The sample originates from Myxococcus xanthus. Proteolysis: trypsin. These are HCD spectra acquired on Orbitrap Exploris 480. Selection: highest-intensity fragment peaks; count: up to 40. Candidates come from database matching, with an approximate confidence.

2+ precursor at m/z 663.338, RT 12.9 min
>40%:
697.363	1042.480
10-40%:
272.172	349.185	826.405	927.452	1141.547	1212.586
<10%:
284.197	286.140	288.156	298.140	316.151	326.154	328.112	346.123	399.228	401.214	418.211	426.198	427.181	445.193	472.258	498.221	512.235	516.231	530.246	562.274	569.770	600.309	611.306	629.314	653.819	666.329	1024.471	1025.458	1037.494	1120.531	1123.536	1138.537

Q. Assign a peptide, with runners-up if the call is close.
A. IAVDTEPQAEPR
How sure: 0.99

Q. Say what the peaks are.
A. 272.17 is y2 | 284.20 is b3 | 286.14 is int. AVD | 298.14 is int. AEP | 316.15 is int. VDT | 328.11 is int. DTE-H2O | 346.12 is int. DTE | 349.19 is y6++ | 399.23 is b4 | 401.21 is y3 | 426.20 is int. EPQA | 445.19 is int. VDTE | 562.27 is y10-H2O++ | 600.31 is y5 | 611.31 is b6-H2O | 629.31 is b6 | 697.36 is y6 | 826.41 is y7 | 927.45 is y8 | 1024.47 is y9-H2O | 1025.46 is y9-NH3 | 1042.48 is y9 | 1123.54 is y10-H2O | 1141.55 is y10 | 1212.59 is y11

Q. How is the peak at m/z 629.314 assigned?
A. mz=629.314; ion=b6; description=the first 6 residues (IAVDTE), charge 1+

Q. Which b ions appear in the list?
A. b3, b4 and b6.

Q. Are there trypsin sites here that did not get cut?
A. No.